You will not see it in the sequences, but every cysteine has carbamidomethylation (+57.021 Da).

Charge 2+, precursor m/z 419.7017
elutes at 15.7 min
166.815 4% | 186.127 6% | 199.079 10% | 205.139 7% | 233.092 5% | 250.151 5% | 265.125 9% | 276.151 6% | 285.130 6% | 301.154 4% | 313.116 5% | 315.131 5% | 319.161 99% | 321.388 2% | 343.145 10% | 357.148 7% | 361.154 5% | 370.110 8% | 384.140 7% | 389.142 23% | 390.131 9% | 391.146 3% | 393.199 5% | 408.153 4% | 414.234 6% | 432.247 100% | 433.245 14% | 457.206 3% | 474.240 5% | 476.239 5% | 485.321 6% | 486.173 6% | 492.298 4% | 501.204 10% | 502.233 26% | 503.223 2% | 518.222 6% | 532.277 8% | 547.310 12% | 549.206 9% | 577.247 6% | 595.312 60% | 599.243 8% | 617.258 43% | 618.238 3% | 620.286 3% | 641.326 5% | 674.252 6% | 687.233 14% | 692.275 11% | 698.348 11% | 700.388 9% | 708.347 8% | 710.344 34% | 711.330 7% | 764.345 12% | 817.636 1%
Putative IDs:
* QDYLDGK (almost certain, 99%)
Calculated mass: 837.3868 Da
Share of listed intensity explained: 59%
Cleavages seen: 5 of 6
Protein: Peptide chain release factor 3 (prfC, A0A1M6S857)
Location: 242-248
Measured neutral mass: 837.389 Da
Residues the ladder does not order: D5-G6
Marked peaks:
y3	319.161
y4	432.247
y5	595.312
y6	710.344
b6	692.275
y3-H2O	301.154
y4-H2O	414.234
b3-H2O	389.142
b3-NH3	390.131
b4-H2O	502.233
b4-NH3	503.223
b5-H2O	617.258
b5-NH3	618.238

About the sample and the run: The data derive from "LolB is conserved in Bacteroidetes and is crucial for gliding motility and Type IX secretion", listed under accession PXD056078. The sample under study is from Flavobacterium johnsoniae. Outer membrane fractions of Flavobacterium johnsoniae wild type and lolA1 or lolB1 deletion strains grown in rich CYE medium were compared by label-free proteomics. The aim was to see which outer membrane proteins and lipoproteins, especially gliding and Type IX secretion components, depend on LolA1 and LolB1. Proteolysis was carried out with trypsin. Spectrometer: timsTOF Pro.